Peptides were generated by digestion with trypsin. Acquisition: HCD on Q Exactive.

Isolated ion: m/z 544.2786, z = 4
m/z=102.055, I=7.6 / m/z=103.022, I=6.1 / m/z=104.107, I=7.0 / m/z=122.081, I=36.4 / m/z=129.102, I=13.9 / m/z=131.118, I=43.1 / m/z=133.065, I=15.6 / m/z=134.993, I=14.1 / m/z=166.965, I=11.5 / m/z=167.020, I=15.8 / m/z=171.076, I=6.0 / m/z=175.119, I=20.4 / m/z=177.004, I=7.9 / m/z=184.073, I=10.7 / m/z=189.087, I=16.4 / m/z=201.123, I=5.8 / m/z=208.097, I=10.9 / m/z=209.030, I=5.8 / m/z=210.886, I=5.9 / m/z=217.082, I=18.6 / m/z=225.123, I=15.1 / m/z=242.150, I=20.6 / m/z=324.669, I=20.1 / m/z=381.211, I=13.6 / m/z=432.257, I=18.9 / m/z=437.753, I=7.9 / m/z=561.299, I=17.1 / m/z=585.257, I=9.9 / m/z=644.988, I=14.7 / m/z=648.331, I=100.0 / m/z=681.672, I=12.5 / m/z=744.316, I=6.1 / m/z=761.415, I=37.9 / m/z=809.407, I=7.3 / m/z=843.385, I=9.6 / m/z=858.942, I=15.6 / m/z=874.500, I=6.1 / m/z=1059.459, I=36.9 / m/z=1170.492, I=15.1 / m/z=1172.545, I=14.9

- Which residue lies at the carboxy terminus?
  It is arginine (R).

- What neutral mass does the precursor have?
  2173.085 Da, obtained as 4 × (m/z − 1.00728).

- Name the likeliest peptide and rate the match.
  LQSEVDRLEDDLLSEKER
Reliability: 99%

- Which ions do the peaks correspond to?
  102.055 (Imm-E) | 175.119 (y1) | 189.087 (int. SE-CO) | 201.123 (int. LS) | 217.082 (int. SE) | 225.123 (b2-NH3) | 242.150 (b2) | 324.669 (y5++) | 381.211 (y6++) | 432.257 (y3) | 437.753 (y7++) | 561.299 (y4) | 644.988 (y16+++) | 648.331 (y5) | 761.415 (y6) | 809.407 (y13++) | 858.942 (y14++) | 874.500 (y7)

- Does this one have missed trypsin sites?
  The peptide has 2, after R7 and K16.

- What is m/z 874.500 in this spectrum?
  Ion: y7. m/z: 874.500. Corresponds to the last 7 residues (LLSEKER), charge 1+.

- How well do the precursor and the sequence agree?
  That is an error of -0.4 ppm, since the calculated m/z is 544.2788.

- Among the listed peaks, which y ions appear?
  y1, y3, y4, y5, y6, y7, y13, y14 and y16.